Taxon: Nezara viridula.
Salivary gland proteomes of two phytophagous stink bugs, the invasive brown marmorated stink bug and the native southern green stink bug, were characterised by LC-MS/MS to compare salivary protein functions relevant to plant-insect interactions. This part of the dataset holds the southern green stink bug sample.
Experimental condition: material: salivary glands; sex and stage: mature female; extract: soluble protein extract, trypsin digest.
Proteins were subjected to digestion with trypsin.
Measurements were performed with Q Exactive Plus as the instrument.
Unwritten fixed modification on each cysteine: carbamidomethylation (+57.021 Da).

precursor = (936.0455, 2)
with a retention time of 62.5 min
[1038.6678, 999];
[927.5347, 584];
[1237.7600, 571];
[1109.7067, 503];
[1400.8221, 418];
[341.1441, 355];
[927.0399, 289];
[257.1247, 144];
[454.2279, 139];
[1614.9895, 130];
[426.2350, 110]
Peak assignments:
| m/z | ion |
|---|---|
| 257.12 | b2 |
| 341.14 | b3-NH3 |
| 454.23 | b4-NH3 |
| 927.04 | precursor-H2O 2+ |
| 927.53 | precursor-NH3 2+ |
| 1038.67 | y9 |
| 1109.71 | y10 |
| 1237.76 | y11 |
| 1400.82 | y12 |
Proposed sequence: QQTLYQAPTVLLNLLR (confidence 90%)
Mods: none; Intensity explained: 94%; Bond coverage: 5 of 15; Taxon: Nezara viridula; Observed mass: 1870.076 Da